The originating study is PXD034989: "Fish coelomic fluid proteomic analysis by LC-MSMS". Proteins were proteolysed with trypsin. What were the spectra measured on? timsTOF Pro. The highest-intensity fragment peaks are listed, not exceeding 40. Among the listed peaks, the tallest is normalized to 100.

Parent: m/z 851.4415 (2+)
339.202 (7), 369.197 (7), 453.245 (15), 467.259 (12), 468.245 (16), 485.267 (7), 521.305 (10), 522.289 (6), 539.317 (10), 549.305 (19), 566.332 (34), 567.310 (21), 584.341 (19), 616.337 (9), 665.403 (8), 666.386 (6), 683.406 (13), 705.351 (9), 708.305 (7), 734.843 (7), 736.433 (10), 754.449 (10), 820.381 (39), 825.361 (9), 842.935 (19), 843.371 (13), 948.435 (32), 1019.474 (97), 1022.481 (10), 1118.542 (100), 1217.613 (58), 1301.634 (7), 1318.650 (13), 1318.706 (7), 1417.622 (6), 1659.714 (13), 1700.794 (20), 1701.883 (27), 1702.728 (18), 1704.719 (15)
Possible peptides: {"VGNLTVVAQDSENLSR": "good"}
Calculated mass: 1700.8693 Da
Precursor mass error: -0.5 ppm
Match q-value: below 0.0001
From protein: Aspartate aminotransferase (LOC116049894, A0A8C9ZHD8)
Residues: 252-267
Neutral mass: 1700.868 Da
Order not shown by the fragments: V1-L4, S11-R16
Peak assignments:
339.202 7 n/a
369.197 7 n/a
453.245 15 n/a
467.259 12 b5-H2O+
468.245 16 b5-NH3+
485.267 7 b5+
521.305 10 n/a
522.289 6 n/a
539.317 10 n/a
549.305 19 n/a
566.332 34 b6-H2O+
567.310 21 b6-NH3+
584.341 19 b6+
616.337 9 n/a
665.403 8 b7-H2O+
666.386 6 b7-NH3+
683.406 13 b7+
705.351 9 y6+
708.305 7 n/a
734.843 7 n/a
736.433 10 b8-H2O+
754.449 10 b8+
820.381 39 y7+
825.361 9 n/a
842.935 19 parent-NH3++
843.371 13 n/a
948.435 32 y8+
1019.474 97 y9+
1022.481 10 n/a
1118.542 100 y10+
1217.613 58 y11+
1301.634 7 y12-NH3+
1318.650 13 y12+
1318.706 7 n/a
1417.622 6 n/a
1659.714 13 n/a
1700.794 20 n/a
1701.883 27 parent+
1702.728 18 n/a
1704.719 15 n/a